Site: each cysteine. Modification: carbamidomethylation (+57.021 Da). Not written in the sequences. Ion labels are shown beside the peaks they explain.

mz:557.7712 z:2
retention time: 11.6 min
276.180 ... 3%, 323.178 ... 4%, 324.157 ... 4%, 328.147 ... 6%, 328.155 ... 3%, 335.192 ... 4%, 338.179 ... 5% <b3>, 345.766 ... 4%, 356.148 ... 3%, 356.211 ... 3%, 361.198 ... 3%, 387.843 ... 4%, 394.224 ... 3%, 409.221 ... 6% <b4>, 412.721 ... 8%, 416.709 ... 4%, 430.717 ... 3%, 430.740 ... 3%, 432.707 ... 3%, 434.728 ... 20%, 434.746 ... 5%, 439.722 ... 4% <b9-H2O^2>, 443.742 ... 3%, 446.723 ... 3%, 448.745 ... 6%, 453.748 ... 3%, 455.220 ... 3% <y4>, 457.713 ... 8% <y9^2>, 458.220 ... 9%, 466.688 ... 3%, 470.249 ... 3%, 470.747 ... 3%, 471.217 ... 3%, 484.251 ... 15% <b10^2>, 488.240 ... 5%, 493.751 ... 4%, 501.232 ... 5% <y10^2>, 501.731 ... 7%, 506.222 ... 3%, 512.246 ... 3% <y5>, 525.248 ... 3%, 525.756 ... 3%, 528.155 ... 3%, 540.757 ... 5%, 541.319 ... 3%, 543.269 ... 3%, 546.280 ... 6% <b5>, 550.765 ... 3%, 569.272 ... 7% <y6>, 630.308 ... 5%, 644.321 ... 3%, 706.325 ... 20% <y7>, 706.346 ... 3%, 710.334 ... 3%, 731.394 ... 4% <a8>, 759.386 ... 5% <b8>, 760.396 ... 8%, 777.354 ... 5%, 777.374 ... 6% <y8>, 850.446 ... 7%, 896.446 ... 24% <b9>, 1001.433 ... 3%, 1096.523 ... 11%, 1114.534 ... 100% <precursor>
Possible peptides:
1) LSHAHGGVHAE, probability 99%
Molecular formula: C47H71N17O15 | Calculated mass: 1113.5316 Da | Mass error: -3.3 ppm | Precursor neutral mass: 1113.528 Da | Termini: one end was not made by the enzyme

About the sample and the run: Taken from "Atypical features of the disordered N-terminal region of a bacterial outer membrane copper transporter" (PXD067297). In terms of species, the sample is from Caulobacter vibrioides NA1000. Sample conditions: strain: NA1000; medium: PYE. The proteins underwent trypsin digestion. The experiment used timsTOF Pro as its mass spectrometer.